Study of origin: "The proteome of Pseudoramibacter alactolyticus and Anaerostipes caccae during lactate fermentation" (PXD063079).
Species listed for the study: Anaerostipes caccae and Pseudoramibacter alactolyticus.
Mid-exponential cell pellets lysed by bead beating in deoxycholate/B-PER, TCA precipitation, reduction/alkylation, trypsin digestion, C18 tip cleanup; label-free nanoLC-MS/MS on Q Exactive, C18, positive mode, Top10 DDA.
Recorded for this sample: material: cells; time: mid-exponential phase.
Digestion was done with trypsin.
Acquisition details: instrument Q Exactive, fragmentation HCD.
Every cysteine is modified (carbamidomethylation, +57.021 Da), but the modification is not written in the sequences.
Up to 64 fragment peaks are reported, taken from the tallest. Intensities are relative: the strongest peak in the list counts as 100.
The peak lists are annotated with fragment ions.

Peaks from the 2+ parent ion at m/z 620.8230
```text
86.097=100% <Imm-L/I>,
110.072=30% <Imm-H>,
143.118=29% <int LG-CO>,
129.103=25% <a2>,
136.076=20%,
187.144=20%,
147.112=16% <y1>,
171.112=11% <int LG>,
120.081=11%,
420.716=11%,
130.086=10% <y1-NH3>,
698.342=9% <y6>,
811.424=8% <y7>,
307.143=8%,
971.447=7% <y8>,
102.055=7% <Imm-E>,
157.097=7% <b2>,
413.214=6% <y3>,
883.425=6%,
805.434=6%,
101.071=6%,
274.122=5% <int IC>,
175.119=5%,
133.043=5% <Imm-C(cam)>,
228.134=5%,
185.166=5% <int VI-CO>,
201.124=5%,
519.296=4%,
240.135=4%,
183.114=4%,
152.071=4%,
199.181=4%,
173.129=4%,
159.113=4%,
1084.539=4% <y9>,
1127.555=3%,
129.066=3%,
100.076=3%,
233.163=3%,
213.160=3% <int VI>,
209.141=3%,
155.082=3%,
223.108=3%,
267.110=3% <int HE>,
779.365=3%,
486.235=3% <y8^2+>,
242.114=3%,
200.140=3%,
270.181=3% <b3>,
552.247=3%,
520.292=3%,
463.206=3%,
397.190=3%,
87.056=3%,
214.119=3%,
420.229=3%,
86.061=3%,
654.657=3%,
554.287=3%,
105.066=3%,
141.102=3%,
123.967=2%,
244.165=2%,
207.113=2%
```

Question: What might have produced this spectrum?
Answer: GVICLGDIHEK [99%]

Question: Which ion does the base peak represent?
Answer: The ion observed at m/z 86.097 is Imm-L/I. It represents the immonium ion of leucine or isoleucine.

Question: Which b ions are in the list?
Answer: b2 and b3.